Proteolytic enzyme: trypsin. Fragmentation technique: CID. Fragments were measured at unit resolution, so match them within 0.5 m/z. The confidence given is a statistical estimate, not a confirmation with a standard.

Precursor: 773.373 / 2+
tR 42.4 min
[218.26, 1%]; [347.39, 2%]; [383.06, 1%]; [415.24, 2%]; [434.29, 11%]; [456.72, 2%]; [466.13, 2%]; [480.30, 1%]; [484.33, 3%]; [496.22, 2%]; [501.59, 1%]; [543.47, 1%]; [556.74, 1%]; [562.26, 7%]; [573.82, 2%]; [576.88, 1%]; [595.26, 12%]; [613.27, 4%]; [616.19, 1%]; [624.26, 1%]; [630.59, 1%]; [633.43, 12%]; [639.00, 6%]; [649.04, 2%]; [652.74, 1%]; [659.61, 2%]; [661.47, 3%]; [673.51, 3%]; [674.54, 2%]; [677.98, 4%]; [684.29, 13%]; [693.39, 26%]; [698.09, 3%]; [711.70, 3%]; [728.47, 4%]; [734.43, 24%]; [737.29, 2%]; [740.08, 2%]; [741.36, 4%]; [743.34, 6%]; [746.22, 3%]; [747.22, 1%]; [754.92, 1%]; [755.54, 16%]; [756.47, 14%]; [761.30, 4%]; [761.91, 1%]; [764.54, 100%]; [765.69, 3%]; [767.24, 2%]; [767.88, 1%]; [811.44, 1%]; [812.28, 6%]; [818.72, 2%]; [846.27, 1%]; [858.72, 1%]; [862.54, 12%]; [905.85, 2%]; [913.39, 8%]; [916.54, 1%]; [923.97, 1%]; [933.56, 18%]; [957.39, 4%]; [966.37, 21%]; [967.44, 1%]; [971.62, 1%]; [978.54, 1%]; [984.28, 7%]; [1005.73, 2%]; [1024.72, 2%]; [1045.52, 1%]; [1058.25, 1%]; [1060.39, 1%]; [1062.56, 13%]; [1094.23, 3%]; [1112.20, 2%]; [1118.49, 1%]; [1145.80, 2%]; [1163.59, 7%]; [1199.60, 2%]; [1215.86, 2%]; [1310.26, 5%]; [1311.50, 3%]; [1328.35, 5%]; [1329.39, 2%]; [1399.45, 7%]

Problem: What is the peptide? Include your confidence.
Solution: (-17.03)-QSALTEAQTAQSEAK 99%

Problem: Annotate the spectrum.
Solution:
764.54	parent-18^2+
734.43	y7
966.37	b10-18
933.56	y9
684.29	b7
1062.56	y10
595.26	b6-18
633.43	y6
862.54	y8
434.29	y4
913.39	b9
1399.45	b14
562.26	y5
984.28	b10
1163.59	y11
639.00	y12^2+
812.28	b8
613.27	b6
484.33	b5
1199.60	b12